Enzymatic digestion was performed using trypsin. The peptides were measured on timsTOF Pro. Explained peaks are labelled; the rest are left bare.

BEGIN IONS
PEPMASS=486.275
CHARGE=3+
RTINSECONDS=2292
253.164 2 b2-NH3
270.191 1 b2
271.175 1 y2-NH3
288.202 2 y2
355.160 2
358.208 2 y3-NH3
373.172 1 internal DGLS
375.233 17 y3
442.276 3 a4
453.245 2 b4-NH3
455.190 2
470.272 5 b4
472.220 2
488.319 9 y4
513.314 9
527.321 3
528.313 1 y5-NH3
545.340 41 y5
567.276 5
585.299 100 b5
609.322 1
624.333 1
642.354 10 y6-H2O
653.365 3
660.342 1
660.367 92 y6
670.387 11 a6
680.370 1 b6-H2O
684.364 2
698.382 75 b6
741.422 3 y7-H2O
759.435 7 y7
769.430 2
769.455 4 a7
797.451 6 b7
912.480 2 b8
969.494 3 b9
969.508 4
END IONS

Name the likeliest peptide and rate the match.
IRAEDLVDGLSIR, confident

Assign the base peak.
The peak at m/z 585.299 is the ion b5, which here means the first 5 residues (IRAED), charge 1+.

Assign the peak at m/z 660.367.
m/z 660.367 represents y6, namely the last 6 residues (DGLSIR), charge 1+.